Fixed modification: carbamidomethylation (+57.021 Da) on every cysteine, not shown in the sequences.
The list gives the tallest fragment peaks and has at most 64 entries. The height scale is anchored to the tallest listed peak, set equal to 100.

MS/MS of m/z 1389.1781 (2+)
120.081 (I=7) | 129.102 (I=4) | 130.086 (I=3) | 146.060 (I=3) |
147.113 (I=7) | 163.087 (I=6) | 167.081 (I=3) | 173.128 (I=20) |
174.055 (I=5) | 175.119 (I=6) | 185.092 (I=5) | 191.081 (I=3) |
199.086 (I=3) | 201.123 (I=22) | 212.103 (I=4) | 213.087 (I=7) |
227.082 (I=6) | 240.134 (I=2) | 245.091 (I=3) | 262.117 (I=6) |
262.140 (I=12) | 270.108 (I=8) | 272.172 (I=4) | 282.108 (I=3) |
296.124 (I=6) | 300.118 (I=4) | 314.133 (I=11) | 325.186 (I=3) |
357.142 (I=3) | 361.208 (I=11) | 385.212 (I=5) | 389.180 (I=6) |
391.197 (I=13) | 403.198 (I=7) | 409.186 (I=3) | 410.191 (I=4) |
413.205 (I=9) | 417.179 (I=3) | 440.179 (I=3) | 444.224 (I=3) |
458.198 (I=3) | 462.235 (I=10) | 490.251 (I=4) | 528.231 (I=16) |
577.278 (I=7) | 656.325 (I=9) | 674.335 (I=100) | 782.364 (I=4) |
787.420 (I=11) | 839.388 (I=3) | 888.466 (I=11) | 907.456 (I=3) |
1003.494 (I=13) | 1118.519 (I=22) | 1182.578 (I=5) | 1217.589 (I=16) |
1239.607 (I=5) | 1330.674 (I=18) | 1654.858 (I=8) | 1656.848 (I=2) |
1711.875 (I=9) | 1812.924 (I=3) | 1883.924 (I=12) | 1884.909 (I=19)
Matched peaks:
120.081	immonium F
129.102	y1-H2O
130.086	y1-NH3
147.113	y1
167.081	internal PS-H2O
173.128	a2
185.092	internal PS
201.123	b2
212.103	internal PN
213.087	internal PD
262.117	internal W(kyn)A
262.140	y2
270.108	internal GPD
282.108	internal PDS-H2O
296.124	internal PSE-H2O
300.118	internal PDS
314.133	internal PSE
325.186	internal PNI
357.142	internal GPDS
361.208	y3
391.197	b3
409.186	internal W(kyn)AF
413.205	internal PSEV
417.179	internal FGPD
444.224	b4-H2O
462.235	b4
490.251	y4
528.231	internal PSEVD
577.278	y5
656.325	y6-H2O
674.335	y6
787.420	y7
888.466	y8
1003.494	y9
1118.519	y10
1217.589	y11
1330.674	y12
1654.858	y15
1711.875	y16
1812.924	y17
Candidate: SIW(kyn)AFGPDSTGPNILVDDTLPSEVDK
Match confidence: highly likely
PTMs: oxidation to kynurenine on W3
Formula: C123H189N29O44
Monoisotopic mass: 2776.3443 Da
Backbone bonds with an ion: 18 of 25
Neutral mass: 2776.342 Da

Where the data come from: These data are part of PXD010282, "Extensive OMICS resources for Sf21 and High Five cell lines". The study covers Spodoptera frugiperda and Trichoplusia ni. Recorded for this sample: strain: Sf21; material: cells; extract: tryptic peptides, high pH reversed-phase prefractionated; method: MaxQuant Andromeda peak list, HCD FTMS. Peptides were generated by digestion with trypsin. These are deconvoluted peaks, so an ion of higher charge, the precursor included, can appear at its 1+ m/z.